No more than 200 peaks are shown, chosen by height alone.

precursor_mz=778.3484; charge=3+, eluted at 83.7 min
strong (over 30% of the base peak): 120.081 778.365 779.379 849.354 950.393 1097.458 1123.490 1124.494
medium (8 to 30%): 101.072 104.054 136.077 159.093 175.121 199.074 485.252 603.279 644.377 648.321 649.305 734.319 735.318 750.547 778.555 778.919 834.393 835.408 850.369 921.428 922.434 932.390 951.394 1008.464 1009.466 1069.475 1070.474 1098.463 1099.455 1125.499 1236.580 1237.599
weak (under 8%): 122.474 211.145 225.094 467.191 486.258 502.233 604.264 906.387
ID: RETDTMDTFIDSSWYYFR
Conf.: 99%
Molecular formula: C105H145N25O34S | Calculated monoisotopic mass: 2332.0106 Da | Precursor error: +5.4 ppm | Backbone bonds with an ion: 13 of 17 | Neutral mass: 2332.023 Da | Order not shown by the fragments: R1-D4, Y16-F17
Identified fragments: Imm-M at 104.054, Imm-F at 120.081, Imm-Y at 136.077, Imm-W at 159.093, y1 at 175.121, b8-17(2+) at 467.191, y3 at 485.252, b4 at 502.233, b5 at 603.279, y4 at 648.321, b6 at 734.319, b6 isotope at 735.318, y5 at 834.393, b7 at 849.354, y6 at 921.428, y6 isotope at 922.434, b8-18 at 932.390, b8 at 950.393, b8 isotope at 951.394, y7 at 1008.464, y7 isotope at 1009.466, a9 at 1069.475, a9 isotope at 1070.474, b9 at 1097.458, b9 isotope at 1098.463, y8 at 1123.490, y8 isotope at 1124.494, y8 2nd isotope at 1125.499, y9 at 1236.580

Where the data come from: Source species: Saccharomyces cerevisiae. Sample conditions: material: mitochondria; genotype: wild type; method: Orbitrap Exploris 480, DDA positive mode. enzyme=trypsin. Fragmentation: HCD.